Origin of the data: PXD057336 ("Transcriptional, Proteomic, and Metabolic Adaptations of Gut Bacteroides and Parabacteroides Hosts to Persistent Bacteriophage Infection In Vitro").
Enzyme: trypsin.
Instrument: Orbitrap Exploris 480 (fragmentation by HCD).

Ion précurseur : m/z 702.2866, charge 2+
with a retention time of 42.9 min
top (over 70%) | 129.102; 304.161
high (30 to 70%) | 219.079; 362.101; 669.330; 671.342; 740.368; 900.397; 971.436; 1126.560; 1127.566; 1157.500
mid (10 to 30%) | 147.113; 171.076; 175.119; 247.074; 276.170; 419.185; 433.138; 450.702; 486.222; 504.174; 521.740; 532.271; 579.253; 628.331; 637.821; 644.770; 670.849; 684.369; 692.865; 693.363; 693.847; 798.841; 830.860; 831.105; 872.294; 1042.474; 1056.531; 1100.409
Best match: DMDAAC(cam)AHIDER
Confidence: 99%
Formula: C54H86N18O22S2 | Calculated mass: 1402.5605 Da | Mass error: -1.4 ppm | Matched intensity: 60% | Bonds covered: 11 of 11 | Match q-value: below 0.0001 | Neutral mass: 1402.559 Da | Order not fixed by the main ion series: none
What each peak is: 175.119 (y1), 219.079 (a2), 247.074 (b2), 304.161 (y2), 362.101 (b3), 419.185 (y3), 433.138 (b4), 450.702 (y7^2+), 486.222 (y8^2+), 504.174 (b5), 521.740 (y9^2+), 532.271 (y4), 579.253 (y10^2+), 644.770 (y11^2+), 669.330 (y5), 740.368 (y6), 872.294 (b8), 900.397 (y7), 971.436 (y8), 1042.474 (y9), 1100.409 (b10), 1157.500 (y10)